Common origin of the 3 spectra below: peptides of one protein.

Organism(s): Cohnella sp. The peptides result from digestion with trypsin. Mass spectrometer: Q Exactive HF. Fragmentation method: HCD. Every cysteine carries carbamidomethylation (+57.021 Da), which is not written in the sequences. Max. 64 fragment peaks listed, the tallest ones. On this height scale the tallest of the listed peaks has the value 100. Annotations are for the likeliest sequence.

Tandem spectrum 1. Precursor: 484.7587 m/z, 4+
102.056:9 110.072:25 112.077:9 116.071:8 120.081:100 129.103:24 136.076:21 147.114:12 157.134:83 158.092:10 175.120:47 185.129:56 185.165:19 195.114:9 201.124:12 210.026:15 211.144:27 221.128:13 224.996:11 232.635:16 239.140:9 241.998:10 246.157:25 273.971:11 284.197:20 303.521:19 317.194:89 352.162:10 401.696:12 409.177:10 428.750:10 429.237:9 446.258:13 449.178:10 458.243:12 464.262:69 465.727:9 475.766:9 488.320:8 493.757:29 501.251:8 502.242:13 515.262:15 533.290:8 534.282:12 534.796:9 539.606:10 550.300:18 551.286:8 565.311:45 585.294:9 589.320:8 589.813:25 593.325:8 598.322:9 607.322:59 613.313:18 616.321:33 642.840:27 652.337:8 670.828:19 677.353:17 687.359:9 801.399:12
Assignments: E immonium (102.056); H immonium (110.072); F immonium (120.081); a2 (157.134); y1-17 (158.092); y1 (175.120); b2 (185.129); y4^2+ (232.635); y2 (246.157); b3 (284.197); y3 (317.194); b8^2+ (429.237); y4 (464.262); b9^2+ (493.757); b10^2+ (550.300); y5 (565.311); b11-18^2+ (598.322); b11^2+ (607.322); b12^2+ (642.840); y6 (652.337); b13-18^2+ (677.353)
Ranking:
1. ALVLHADHELNASTFAAR	0.99

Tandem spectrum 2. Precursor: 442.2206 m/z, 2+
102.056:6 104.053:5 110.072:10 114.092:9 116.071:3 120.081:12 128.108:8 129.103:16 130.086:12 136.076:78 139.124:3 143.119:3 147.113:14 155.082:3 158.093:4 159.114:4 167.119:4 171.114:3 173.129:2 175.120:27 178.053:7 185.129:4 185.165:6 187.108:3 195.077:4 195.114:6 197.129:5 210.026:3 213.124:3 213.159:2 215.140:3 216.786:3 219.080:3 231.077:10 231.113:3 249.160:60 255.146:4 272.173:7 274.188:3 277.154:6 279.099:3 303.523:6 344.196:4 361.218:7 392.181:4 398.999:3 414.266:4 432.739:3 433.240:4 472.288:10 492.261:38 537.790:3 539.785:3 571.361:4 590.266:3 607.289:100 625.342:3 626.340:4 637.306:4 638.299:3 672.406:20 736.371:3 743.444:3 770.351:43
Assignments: M immonium (104.053); Y immonium (136.076); y1-17 (158.093); internal SV-28 (159.114); y1 (175.120); internal SV (187.108); internal MS (219.080); a2 (249.160); y2 (274.188); b2 (277.154); internal YD (279.099); y3-17 (344.196); y3 (361.218); b3 (392.181); y4 (492.261); y5-17 (590.266); y5 (607.289); y6 (770.351)
Ranking:
1. LYDMSVR	0.99

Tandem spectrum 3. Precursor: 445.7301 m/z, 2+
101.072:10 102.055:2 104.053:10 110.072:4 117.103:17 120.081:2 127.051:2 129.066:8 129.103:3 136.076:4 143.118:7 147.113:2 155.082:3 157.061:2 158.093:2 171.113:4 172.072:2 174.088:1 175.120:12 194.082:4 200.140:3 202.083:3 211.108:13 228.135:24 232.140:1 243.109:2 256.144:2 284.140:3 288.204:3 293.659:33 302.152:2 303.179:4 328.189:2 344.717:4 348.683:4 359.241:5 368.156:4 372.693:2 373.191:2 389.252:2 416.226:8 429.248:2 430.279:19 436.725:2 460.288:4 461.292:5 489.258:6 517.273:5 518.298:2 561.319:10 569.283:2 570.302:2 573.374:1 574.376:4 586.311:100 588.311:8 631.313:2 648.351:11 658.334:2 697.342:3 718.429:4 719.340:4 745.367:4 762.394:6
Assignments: a2 (101.072); M immonium (104.053); b2 (129.066); y1-17 (158.093); y1 (175.120); b3 (243.109); y2 (288.204); y3 (359.241); y7-18^2+ (372.693); y7-17^2+ (373.191); y4 (430.279); p-18^2+ (436.725); y5 (561.319); y6 (648.351); y7-17 (745.367); y7 (762.394)
Ranking:
1. GANSMAALR	0.99

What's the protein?
Citrate synthase (citZ, A0ABT6TCM1, Cohnella hashimotonis).

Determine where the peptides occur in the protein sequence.
GANSMAALR (86-94), ALVLHADHELNASTFAAR (175-192), LYDMSVR (285-291).

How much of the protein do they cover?
Covered: 34 of 370 residues = 9%.